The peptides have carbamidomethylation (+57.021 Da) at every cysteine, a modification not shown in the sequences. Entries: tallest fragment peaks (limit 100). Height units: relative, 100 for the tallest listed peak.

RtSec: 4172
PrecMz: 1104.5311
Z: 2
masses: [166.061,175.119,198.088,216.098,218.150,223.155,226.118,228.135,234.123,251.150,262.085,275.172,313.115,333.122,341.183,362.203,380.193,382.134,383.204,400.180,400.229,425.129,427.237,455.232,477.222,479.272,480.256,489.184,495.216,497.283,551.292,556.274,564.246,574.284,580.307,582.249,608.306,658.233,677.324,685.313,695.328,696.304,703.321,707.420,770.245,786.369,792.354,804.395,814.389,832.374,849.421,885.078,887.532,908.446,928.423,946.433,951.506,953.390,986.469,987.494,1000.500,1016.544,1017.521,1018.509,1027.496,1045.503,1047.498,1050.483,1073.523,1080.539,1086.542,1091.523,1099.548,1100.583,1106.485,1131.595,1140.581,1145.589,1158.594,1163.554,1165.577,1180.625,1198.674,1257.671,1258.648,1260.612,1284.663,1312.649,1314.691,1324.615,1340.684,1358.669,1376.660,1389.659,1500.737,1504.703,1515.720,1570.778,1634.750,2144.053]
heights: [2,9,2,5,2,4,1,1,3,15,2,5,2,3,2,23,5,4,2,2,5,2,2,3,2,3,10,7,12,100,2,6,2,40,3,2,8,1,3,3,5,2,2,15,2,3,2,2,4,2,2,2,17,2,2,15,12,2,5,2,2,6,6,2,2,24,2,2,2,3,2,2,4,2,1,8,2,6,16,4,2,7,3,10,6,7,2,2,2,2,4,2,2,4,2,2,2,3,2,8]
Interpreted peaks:
m/z 218.150: y2 +AK
m/z 275.172: y3 +G
m/z 362.203: y4 +S
m/z 477.222: y5 +D
m/z 574.284: y6 +P
m/z 703.321: y7 +E
m/z 1050.483: y10 +VTM(ox)
m/z 1163.554: y11 +L
m/z 1376.660: y13 +NV
m/z 251.150: b2 +LH
m/z 380.193: b3 +E
m/z 495.216: b4 +D
m/z 608.306: b5 +L
m/z 695.328: b6 +S
m/z 946.433: b8 +HN
m/z 1045.503: b9 +V
m/z 1158.594: b10 +L
m/z 1257.671: b11 +V
m/z 556.274: y6-H2O
m/z 685.313: y7-H2O
m/z 1358.669: y13-H2O
m/z 677.324: b6-H2O
m/z 814.389: b7-H2O
m/z 928.423: b8-H2O
m/z 1027.496: b9-H2O
m/z 1140.581: b10-H2O
m/z 1340.684: b12-H2O
m/z 1570.778: b14-CH4SO
m/z 223.155: a2
m/z 580.307: a5
m/z 198.088: internal SGA-H2O
m/z 216.098: internal SGA
m/z 382.134: internal HED
Best hit: LHEDLSHNVLVTM(ox)EPDSGAK
Chance of being right: 0.99
Not ruled out: none in contention
Elemental formula: C93H150N26O34S
Calculated mass: 2207.0528 Da
Intensity explained: 41%
From protein: Voltage-dependent anion-selective channel,putative (G4M1U8)
Species: Schistosoma mansoni
Neutral mass: 2207.048 Da
Order taken from the database: L1-H2, T12-M13, A19-K20

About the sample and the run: Sample from Schistosoma mansoni. Recorded for this sample: material: male head; time: adult, 45 days after mouse infection; sex: male. Protein cleavage by trypsin.